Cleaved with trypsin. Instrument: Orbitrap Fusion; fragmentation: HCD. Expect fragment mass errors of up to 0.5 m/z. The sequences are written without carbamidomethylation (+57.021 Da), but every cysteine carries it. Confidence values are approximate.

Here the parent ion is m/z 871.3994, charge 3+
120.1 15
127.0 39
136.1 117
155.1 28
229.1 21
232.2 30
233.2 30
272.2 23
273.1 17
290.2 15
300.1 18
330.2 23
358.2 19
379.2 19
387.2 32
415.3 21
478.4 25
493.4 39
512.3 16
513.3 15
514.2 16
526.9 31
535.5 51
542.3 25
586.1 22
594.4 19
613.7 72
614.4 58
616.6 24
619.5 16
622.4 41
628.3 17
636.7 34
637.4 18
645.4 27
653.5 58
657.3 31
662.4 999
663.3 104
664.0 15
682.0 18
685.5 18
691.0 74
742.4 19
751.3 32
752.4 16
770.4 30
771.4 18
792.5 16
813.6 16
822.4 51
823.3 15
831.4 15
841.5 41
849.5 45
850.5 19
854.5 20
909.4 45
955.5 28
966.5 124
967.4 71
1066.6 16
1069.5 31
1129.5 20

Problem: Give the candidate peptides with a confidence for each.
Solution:
1. GVTHFDLANNYGPPYGSAEENFGR: 0.99

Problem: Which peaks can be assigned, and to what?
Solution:
232.2	y2
493.4	y4
622.4	y5
751.3	y6
822.4	y7
909.4	y8
966.5	y9
662.4	y12^2+
691.0	y13^2+
542.3	b5
657.3	b6
770.4	b7
841.5	b8
955.5	b9
478.4	b9^2+
1069.5	b10
535.5	b10^2+
645.4	b12^2+
653.5	y12-H2O^2+
136.1	imm(Y)
771.4	b7 isotope
823.3	y7 isotope
967.4	y9 isotope

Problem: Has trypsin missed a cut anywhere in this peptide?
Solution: Missed cleavages: none.